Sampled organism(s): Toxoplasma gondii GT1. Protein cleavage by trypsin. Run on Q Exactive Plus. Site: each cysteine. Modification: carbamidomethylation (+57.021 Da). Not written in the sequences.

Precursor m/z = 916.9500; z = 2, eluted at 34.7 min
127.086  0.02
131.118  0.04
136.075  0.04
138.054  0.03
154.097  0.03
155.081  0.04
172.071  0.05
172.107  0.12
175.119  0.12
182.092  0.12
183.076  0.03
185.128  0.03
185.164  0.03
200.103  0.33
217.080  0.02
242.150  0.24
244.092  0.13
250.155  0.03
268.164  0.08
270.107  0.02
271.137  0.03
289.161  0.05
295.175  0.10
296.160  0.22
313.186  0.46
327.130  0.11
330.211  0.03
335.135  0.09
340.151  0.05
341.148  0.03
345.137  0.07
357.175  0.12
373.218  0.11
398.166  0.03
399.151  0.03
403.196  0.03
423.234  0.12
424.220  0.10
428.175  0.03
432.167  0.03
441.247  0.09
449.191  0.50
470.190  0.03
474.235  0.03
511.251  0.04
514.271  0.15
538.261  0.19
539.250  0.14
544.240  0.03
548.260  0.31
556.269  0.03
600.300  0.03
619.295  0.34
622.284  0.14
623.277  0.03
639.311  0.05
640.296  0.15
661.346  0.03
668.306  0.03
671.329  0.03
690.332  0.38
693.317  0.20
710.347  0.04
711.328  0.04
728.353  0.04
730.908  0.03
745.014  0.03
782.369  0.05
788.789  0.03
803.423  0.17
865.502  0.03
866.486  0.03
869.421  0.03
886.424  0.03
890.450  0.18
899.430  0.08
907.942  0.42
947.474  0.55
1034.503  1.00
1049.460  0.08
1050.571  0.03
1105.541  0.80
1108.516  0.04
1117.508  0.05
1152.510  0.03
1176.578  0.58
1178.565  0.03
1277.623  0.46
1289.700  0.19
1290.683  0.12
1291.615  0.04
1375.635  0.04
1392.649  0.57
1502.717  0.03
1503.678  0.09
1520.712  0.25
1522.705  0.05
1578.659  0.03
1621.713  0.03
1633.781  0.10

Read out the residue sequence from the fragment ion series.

The precursor, m/z 916.9500 with charge state 2+, has neutral mass 1831.885 Da.

The y-ion series, read from the C-terminus, with a start of 19.018 (water plus a proton):
y1 175.119: +156.101 = R
y2 289.161: +114.042 = N
y3 449.191: +160.030 = C(+57.02)
y4 548.260: +99.069 = V
y5 619.295: +71.035 = A
y6 690.332: +71.037 = A
y7 803.423: +113.091 = L/I
y8 890.450: +87.027 = S
y9 947.474: +57.024 = G
y10 1034.503: +87.029 = S
y11 1105.541: +71.038 = A
y12 1176.578: +71.037 = A
y13 1277.623: +101.045 = T
y14 1392.649: +115.026 = D
y15 1520.712: +128.063 = Q
y16 1633.781: +113.069 = L/I
Difference between MH+ and the last y ion: 199.11 = a gap (could be A + Q, in either order)

b series, reading in from the N-terminus, initial value a proton (1.007):
b2 200.103: +199.096 = a gap (could be A + Q, in either order)
b3 313.186: +113.083 = L/I
b4 441.247: +128.061 = Q
b5 556.269: +115.022 = D
b7 728.353: +172.084 = a gap (could be A + T, in either order)
b9 886.424: +158.071 = a gap (could be A + S, or G + T, in either order)

These singly charged ions give only part of the sequence: {199.096}LQDTAASGSLAAVCNR. Any L could be I.

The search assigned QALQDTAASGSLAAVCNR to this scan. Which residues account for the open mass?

- QA: calculated 199.096, observed 199.096
Its calculated mass is 1831.885 Da, and the precursor gives 1831.885.

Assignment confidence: firm
What each peak is: y10 at 1034.50 | y11 at 1105.54 | y12 at 1176.58 | y14 at 1392.65 | y9 at 947.47 | y3 at 449.19 | y13 at 1277.62 | b3 at 313.19 | precursor-H2O^2 at 907.94 | y6 at 690.33 | y5 at 619.30 | b2 at 200.10 | y4 at 548.26 | y15 at 1520.71 | LQ internal at 242.15 | b3-NH3 at 296.16 | b5-H2O at 538.26 | y8 at 890.45 | y7 at 803.42 | b6-NH3 at 640.30 | b5-NH3 at 539.25 | QD internal at 244.09 | a2 at 172.11 | LQD internal at 357.18 | b4-H2O at 423.23 | b2-H2O at 182.09 | y1 at 175.12 | QDT-H2O internal at 327.13 | b3-H2O at 295.18 | b4-NH3 at 424.22 | y16 at 1633.78 | b4 at 441.25 | y15-NH3 at 1503.68 | QDT internal at 345.14 | y2 at 289.16 | y13^2 at 639.31 | b8-NH3 at 782.37 | b7-H2O at 710.35 | b7 at 728.35 | y14-NH3 at 1375.64 | b7-NH3 at 711.33 | y3-NH3 at 432.17 | b5 at 556.27 | b9 at 886.42 | y9^2 at 474.24 | b2-NH3 at 183.08 | AL internal at 185.13 | DT internal at 217.08